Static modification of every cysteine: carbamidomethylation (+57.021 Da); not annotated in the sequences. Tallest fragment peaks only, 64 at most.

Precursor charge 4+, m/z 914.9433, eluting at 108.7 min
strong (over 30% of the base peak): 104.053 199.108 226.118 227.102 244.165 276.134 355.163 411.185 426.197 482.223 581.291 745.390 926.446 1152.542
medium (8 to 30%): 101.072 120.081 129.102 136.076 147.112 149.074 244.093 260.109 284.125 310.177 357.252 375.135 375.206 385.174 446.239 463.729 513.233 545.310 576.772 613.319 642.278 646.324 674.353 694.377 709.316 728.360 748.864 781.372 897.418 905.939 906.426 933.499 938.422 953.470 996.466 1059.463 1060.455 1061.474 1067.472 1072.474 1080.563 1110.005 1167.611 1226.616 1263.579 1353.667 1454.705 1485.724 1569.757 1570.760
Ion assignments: 147.11 = y1 +K, 310.18 = y2 +Y, 613.32 = y5 +TTT, 926.45 = y8 +PTD, 463.73 = y8 2+, 1152.54 = y10 +PE, 576.77 = y10 2+, 897.42 = y16 2+, 1061.47 = y19 2+ +QEA, 1110.01 = y20 2+ +P, 276.13 = b2 +FQ, 375.21 = b3 +V, 446.24 = b4 +A, 545.31 = b5 +V, 674.35 = b6 +E, 745.39 = b7 +A, 1226.62 = b12, 129.10 = y1-H2O, 1263.58 = y11-H2O, 284.13 = internal PAD, 355.16 = internal PQE, 385.17 = internal PTDA, 411.19 = internal PPTD, 426.20 = internal PQEA, 482.22 = internal PPTDA, 513.23 = internal PADTQ, 581.29 = internal PPTDAV, 642.28 = internal PADTQE, 101.07 = Imm-Q, 120.08 = Imm-F, 136.08 = Imm-Y
Matches: {"FQVAVEAPPTDAVLPQEAPADTQEPEPTDTTTYK": "90%"}
Modified residues: none; Chemical formula: C161H246N38O59; Error: +0.6 ppm; Bond coverage: 15 of 33; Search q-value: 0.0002; Protein: NADH dehydrogenase (Ubiquinone) flavoprotein 3 (Ndufv3, Q91WP8); Position in protein: 400-433; Species: Mus musculus; Residues the ladder does not order: F1-Q2, P8-A12, V13-L14, Q16-A18, P19-E24, P25-E26, P27-D29

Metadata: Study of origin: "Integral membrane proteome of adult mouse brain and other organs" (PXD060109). The specimen is from Mus musculus. Experimental condition: genotype: wild type; material: heart; extract: integral membrane fraction (carbonate-extracted); time: adult. Peptides were generated by digestion with trypsin.